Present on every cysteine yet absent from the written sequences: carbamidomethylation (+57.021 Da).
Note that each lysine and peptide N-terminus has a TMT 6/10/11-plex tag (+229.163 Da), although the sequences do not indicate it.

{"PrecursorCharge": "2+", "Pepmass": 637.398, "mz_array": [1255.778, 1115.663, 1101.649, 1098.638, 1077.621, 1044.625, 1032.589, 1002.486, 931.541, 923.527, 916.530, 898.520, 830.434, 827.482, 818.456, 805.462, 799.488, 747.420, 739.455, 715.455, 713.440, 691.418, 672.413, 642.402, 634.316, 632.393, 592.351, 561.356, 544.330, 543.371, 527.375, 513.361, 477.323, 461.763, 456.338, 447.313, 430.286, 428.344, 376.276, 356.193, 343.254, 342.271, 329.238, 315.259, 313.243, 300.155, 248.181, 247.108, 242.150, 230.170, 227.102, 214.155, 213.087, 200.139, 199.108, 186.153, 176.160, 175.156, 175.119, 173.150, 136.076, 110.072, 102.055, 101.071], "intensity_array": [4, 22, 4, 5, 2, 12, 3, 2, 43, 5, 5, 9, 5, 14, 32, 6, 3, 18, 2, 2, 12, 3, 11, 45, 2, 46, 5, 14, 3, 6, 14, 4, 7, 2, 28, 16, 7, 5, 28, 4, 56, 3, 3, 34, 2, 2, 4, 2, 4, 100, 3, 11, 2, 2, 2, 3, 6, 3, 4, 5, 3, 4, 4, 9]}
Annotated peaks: y1 (376.276), y2 (447.313), y3 (561.356), y4 (632.393), y5 (747.420), y6 (818.456), y7 (931.541), b1 (343.254), b2 (456.338), b3 (527.375), b4 (642.402), b5 (713.440), b6 (827.482), b7 (898.520), y2-NH3 (430.286), y3-NH3 (544.330), a1 (315.259), a2 (428.344), a6 (799.488), int IAD (300.155), whole tag (230.170)
Possible identities:
1) IIADANAK (high, 99%)
Mods: only the fixed ones
Formula: C51[13C]8H102N12[15N]2O16
Theoretical neutral mass: 1272.7807 Da
Bonds covered: 7 of 7
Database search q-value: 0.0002
From protein: 33 kDa chaperonin (hslO, P64400)
Location: 77-84
Species: Staphylococcus aureus
Neutral mass: 1272.781 Da
Order not shown by the fragments: none

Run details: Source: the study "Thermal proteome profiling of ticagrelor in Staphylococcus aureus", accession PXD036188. Species of origin: Staphylococcus aureus. Sample details: tmt mix: ticagrelor doses and temperatures (2D thermal proteome profiling). Proteins were cut into peptides with trypsin. Note that the instrument was Q Exactive.